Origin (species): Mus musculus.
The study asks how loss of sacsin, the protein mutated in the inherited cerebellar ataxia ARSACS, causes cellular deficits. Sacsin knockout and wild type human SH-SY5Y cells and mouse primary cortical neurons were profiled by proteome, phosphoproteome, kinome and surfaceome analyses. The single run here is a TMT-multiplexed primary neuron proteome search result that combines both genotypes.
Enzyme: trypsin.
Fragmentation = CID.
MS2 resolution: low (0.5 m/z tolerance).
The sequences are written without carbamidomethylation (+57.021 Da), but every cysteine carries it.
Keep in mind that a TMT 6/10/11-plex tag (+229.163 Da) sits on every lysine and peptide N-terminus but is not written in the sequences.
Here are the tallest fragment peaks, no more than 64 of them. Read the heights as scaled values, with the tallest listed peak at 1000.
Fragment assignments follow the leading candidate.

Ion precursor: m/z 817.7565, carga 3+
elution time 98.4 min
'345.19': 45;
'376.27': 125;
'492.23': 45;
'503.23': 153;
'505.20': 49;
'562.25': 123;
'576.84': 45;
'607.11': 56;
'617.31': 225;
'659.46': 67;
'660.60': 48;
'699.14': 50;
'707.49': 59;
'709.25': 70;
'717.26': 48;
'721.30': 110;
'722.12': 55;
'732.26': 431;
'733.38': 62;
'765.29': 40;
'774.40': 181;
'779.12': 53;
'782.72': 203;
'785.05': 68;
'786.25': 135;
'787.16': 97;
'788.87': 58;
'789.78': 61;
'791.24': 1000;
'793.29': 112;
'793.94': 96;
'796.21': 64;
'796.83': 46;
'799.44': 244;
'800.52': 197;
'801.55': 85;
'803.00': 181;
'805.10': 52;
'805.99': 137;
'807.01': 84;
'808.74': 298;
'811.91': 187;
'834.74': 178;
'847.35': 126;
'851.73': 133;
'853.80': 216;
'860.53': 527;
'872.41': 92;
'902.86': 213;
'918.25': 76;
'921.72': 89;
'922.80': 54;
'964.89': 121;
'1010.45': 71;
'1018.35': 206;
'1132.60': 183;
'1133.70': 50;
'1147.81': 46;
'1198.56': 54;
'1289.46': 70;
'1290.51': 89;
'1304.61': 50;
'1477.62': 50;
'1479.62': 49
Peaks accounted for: 376.27 is y1 +K, 732.26 is y5, 847.35 is y6 +D, 1010.45 is y7 +Y, 492.23 is b2 +FD, 607.11 is b3 +D, 1304.61 is b10, 721.30 is b11^2+ +H, 803.00 is b12^2+ +Y, 860.53 is b13^2+ +D, 617.31 is y4-H2O, 793.94 is b12-H2O^2+, 811.91 is precursor-H2O^3+, 733.38 is y5 iso1
Peptide: FDDVVTNLGNHYDPTTGK
Confidence in the match: secure
Chemical formula: C103[13C]8H169N25[15N]2O35
Monoisotopic mass: 2450.2483 Da
Mass error: -0.3 ppm
Matched intensity: 28%
Backbone bonds with an ion: 7 of 17
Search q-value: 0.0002
Residues whose order the peaks leave open: F1-D2, V4-N10, P14-G17